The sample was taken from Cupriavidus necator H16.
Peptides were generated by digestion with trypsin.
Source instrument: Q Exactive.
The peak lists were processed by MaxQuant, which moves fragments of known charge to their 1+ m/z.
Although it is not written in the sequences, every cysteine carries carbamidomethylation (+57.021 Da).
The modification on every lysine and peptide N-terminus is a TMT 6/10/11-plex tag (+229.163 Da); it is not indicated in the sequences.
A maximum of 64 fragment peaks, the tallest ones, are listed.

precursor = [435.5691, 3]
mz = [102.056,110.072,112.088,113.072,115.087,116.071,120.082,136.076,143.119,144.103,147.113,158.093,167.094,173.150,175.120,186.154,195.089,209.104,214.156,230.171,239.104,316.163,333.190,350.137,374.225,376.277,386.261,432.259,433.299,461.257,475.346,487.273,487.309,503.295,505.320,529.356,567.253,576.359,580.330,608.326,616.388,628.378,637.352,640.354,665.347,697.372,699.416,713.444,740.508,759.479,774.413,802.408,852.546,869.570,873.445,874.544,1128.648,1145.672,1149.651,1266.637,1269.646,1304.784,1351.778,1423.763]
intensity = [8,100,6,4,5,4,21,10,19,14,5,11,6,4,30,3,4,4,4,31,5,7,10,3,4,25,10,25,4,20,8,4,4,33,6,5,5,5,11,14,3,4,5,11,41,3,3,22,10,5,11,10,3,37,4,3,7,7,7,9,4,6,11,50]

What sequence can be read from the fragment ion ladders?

Precursor m/z 435.5691 at 3+ works out to 1303.685 Da neutral mass.

y ladder, read from the C-terminal end, beginning with water plus a proton (19.018):
y1 175.120: +156.102 = R
y3 333.190: +158.070 = a mass that would fit A + S, or G + T
y4 432.259: +99.069 = V
y5 503.295: +71.036 = A
y6 640.354: +137.059 = H
y7 697.372: +57.018 = G
Delta mass, final y ion to intact peptide (MH+): 607.32 = a gap that this step does not resolve

Stepping through the b ions from the N-terminus, beginning from a proton (1.007):
b2 374.225: +373.218 = a mass that would fit G + S, after taking off the terminal +229.16
b3 461.257: +87.032 = S
b4 608.326: +147.069 = F
b5 665.347: +57.021 = G
b6 802.408: +137.061 = H
b7 873.445: +71.037 = A

Result: {373.218}SFGHAV{158.070}R, incomplete where a mass is shown.

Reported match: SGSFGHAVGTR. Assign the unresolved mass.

Gap 373.218 -> (tmt)-SG (373.216)
Gap 158.070 -> GT (158.069)
The whole peptide comes to 1303.684 Da, against 1303.685 measured.

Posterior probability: 0.99
Peak identities: 110.072 imm. H, 112.088 imm. R-NH3, 120.082 imm. F, 158.093 y1-NH3+, 167.094 internal GH-CO, 175.120 y1+, 195.089 internal GH, 209.104 internal HA, 230.171 cleaved tag, 316.163 y3-NH3+, 333.190 y3+, 374.225 b2+, 432.259 y4+, 461.257 b3+, 503.295 y5+, 580.330 a4+, 608.326 b4+, 637.352 a5+, 640.354 y6+, 665.347 b5+, 697.372 y7+, 774.413 a6+, 802.408 b6+, 873.445 b7+